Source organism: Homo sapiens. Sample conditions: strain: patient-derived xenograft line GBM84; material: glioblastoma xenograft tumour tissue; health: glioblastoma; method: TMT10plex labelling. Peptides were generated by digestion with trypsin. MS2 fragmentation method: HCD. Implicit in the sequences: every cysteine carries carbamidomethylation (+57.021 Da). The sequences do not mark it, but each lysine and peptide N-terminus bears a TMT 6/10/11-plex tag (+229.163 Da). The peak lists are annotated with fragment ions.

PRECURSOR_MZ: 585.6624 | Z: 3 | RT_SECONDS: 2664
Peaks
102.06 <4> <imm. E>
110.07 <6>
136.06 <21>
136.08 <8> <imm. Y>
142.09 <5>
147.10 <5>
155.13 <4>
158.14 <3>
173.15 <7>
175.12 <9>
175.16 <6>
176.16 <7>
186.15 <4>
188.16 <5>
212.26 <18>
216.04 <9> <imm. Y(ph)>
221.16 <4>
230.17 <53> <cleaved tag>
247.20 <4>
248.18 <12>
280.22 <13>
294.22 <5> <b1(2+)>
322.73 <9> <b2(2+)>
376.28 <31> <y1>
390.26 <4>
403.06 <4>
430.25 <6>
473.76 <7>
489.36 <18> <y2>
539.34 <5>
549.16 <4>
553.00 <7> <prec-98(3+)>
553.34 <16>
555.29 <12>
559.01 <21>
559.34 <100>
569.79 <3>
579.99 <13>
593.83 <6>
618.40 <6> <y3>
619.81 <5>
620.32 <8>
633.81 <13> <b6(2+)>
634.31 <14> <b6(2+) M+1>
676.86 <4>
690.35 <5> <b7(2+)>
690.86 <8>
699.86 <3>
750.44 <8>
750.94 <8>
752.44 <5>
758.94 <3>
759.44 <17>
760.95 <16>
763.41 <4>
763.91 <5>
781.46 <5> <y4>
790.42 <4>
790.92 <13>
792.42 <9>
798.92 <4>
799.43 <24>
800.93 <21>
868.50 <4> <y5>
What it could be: {"KGY(ph)SYELK": "confident"}
Monoisotopic mass: 1753.9624 Da; Precursor mass error: +1.7 ppm; Backbone bonds with an ion: 7 of 7; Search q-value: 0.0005; Precursor neutral mass: 1753.965 Da